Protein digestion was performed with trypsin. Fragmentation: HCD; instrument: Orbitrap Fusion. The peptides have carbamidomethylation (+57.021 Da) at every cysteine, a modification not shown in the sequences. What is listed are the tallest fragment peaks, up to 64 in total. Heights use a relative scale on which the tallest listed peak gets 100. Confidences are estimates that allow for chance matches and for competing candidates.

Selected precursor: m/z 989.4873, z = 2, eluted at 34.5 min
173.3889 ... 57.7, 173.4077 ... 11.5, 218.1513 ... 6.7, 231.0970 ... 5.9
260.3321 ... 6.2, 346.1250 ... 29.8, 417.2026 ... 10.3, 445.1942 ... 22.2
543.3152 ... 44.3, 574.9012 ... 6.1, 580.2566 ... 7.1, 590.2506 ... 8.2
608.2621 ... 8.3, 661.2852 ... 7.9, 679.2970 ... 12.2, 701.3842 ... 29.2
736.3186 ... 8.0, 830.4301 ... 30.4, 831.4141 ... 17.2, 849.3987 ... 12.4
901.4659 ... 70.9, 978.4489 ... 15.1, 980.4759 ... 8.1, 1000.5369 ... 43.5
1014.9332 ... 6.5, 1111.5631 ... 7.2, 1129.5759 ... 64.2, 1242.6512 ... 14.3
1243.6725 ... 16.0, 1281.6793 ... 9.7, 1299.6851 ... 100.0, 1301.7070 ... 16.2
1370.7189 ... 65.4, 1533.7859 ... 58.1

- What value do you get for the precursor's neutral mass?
  Taking the proton mass 1.00728 off the m/z and then multiplying by 2 gives 1976.960 Da.

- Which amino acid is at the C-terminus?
  That is lysine (K).

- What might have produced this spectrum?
  TEDVYAGLEVAEGTPEVAK, very high, 99%

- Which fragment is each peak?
  y2+	218.1513
b2+	231.0970
b3+	346.1250
a4+	417.2026
b4+	445.1942
y5+	543.3152
b5-H2O+	590.2506
b5+	608.2621
b6-H2O+	661.2852
b6+	679.2970
y7+	701.3842
b7+	736.3186
y8+	830.4301
b8+	849.3987
y9+	901.4659
b9+	978.4489
prec-H2O++	980.4759
y10+	1000.5369
y11-H2O+	1111.5631
y11+	1129.5759
y12+	1242.6512
y13-H2O+	1281.6793
y13+	1299.6851
y14+	1370.7189
y15+	1533.7859

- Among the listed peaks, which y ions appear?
  y2, y5, y7, y8, y9, y10, y11, y12, y13, y14 and y15.

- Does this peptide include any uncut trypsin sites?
  No site was missed.